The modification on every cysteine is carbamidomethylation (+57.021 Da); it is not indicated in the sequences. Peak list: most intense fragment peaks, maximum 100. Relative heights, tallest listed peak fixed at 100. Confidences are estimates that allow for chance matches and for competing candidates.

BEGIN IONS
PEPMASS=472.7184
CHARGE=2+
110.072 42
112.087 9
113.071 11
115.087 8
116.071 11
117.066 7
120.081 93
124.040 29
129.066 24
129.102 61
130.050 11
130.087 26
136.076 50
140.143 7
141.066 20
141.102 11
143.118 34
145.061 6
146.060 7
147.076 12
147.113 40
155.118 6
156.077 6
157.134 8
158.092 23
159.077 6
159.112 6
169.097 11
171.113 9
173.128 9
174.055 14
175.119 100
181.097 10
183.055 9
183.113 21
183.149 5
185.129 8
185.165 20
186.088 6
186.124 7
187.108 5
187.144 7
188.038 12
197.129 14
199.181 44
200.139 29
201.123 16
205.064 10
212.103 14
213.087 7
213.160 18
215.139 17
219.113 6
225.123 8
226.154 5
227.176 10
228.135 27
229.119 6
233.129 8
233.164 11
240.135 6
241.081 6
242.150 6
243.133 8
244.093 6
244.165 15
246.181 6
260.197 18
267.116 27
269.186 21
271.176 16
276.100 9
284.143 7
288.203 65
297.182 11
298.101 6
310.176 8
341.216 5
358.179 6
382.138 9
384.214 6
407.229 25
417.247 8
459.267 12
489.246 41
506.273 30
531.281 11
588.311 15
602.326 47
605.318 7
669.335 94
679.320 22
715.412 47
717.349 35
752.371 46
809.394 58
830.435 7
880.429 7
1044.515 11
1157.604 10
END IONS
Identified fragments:
175.119	y1
288.203	y2
506.273	y3
669.335	y4
129.066	b2
276.100	b3
158.092	y1-NH3
271.176	y2-NH3
489.246	y3-NH3
752.371	y5-CH4SO
809.394	y6-CH4SO
212.103	b3-CH4SO
112.087	imm. R-NH3
136.076	imm. Y
Top candidate: AGM(ox)YW(diox)LR - 90%
PTMs: oxidation on M3 and dioxidation on W5 | Chemical formula: C42H61N11O12S | Calculated monoisotopic mass: 943.4222 Da | Bonds covered: 5 of 6

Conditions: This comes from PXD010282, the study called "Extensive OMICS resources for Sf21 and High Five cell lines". The study covers Spodoptera frugiperda and Trichoplusia ni. Digestion of the proteins employed trypsin. These are deconvoluted peaks, so an ion of higher charge, the precursor included, can appear at its 1+ m/z.